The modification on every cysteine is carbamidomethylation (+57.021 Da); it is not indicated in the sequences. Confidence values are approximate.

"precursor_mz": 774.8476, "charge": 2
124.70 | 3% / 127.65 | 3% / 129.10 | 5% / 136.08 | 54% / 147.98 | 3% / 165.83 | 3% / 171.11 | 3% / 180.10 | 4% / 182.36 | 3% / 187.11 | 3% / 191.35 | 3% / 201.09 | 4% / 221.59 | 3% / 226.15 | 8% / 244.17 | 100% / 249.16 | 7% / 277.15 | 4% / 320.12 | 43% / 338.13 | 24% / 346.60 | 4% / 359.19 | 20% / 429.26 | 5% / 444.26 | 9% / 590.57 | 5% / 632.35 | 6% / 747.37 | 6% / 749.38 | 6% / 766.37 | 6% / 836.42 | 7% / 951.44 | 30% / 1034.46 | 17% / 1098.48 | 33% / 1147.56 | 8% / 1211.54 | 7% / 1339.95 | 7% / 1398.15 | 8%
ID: SSYLM(ox)DSNYIDPK
Conf.: almost certain
Other contenders: none in contention
Mods: oxidation on M5
Precursor error: -0.5 ppm
Explained intensity: 76%
Protein match: Homeobox protein Hox-C4 (HOXC4, P09017)
Protein's organism: Homo sapiens
Measured neutral mass: 1547.681 Da
Order taken from the database: S1-Y3, N8-I10, P12-K13
Peak assignments:
| m/z | ion |
|---|---|
| 244.17 | y2 |
| 359.19 | y3 |
| 749.38 | y6 |
| 836.42 | y7 |
| 951.44 | y8 |
| 1098.48 | y9 |
| 1211.54 | y10 |
| 338.13 | b3 |
| 129.10 | y1-H2O |
| 226.15 | y2-H2O |
| 1147.56 | y10-CH4SO |
| 320.12 | b3-H2O |
| 249.16 | internal-YL-CO |
| 277.15 | internal-YL |
| 136.08 | Imm-Y |

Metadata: Organism of origin: Homo sapiens. The peptide ions were fragmented by HCD.